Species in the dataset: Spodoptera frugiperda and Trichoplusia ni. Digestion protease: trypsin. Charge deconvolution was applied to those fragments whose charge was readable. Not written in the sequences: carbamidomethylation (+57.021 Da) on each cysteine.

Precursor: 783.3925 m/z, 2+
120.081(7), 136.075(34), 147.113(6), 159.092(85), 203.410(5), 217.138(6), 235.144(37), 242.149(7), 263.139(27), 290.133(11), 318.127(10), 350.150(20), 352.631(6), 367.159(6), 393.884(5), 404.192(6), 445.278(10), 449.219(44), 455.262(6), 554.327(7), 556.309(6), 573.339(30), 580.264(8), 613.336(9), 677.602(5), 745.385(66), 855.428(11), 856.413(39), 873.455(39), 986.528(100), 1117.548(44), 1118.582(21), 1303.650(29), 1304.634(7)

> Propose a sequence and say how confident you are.
VYWMLQGDQGQLK (99%)

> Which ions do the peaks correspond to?
147.113 y1, 445.278 y4, 573.339 y5, 745.385 y7, 873.455 y8, 986.528 y9, 1303.650 y11, 263.139 b2, 449.219 b3, 580.264 b4, 556.309 y5-NH3, 855.428 y8-H2O, 856.413 y8-NH3, 235.144 a2, 242.149 internal-LQ, 290.133 internal-WM-CO, 318.127 internal-WM, 350.150 internal-YW, 136.075 immonium Y, 159.092 immonium W

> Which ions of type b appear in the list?
b2, b3 and b4.